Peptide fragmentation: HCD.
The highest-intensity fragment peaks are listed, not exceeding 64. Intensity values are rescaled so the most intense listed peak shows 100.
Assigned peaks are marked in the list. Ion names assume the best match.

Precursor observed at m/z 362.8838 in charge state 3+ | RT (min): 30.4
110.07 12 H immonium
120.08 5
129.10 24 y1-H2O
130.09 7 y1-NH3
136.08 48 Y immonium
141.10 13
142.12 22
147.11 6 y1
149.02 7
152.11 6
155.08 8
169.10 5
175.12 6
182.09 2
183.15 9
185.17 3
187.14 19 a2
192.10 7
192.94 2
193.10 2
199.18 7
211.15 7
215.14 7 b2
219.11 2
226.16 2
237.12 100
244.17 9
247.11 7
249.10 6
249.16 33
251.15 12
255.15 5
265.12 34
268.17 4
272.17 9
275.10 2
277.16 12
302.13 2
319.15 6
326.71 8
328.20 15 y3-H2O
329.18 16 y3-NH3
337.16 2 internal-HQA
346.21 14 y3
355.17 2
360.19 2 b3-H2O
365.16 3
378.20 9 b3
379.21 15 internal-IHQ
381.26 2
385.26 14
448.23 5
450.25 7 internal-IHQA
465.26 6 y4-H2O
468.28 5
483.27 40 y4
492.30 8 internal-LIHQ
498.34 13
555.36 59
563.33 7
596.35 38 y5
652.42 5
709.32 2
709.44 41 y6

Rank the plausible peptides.
ITYLIHQAK, near certain

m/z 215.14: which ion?
m/z: 215.14 | Ion: b2 | Description: the first 2 residues (IT), charge 1+

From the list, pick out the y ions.
y1, y3, y4, y5 and y6.

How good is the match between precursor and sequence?
Calculated m/z 362.8817 implies an error of +5.7 ppm.